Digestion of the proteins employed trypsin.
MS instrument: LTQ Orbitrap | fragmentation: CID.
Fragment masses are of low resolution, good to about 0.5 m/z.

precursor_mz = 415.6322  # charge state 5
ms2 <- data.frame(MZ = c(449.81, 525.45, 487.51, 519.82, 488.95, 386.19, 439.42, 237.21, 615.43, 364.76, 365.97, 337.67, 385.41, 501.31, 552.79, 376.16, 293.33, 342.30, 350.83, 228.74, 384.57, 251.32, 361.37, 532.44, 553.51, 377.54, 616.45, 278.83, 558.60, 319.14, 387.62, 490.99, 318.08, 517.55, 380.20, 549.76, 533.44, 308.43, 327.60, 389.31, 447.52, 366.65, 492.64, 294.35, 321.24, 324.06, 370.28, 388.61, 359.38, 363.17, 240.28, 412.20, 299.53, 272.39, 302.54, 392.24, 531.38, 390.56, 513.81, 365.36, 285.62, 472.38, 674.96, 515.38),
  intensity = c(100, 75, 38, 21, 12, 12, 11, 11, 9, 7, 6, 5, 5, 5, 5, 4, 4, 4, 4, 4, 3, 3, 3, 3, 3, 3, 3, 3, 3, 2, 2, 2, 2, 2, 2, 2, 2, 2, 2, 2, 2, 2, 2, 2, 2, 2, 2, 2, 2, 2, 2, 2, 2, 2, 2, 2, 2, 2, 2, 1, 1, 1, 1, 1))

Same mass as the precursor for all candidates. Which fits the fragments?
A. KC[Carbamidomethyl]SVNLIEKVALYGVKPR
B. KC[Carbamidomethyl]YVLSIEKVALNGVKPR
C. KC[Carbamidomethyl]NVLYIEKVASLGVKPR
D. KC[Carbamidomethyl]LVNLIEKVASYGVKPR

D, i.e. KC[Carbamidomethyl]LVNLIEKVASYGVKPR. Matched b and y ions per candidate: 7 for A, 8 for B, 9 for C and 19 for D.

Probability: 95%
Marked peaks: 439.42 y8²⁺, 449.81 y12³⁺, 487.51 y13³⁺, 488.95 y9²⁺, 501.31 b4, 525.45 y14³⁺, 615.43 b5, 616.45 b5 13C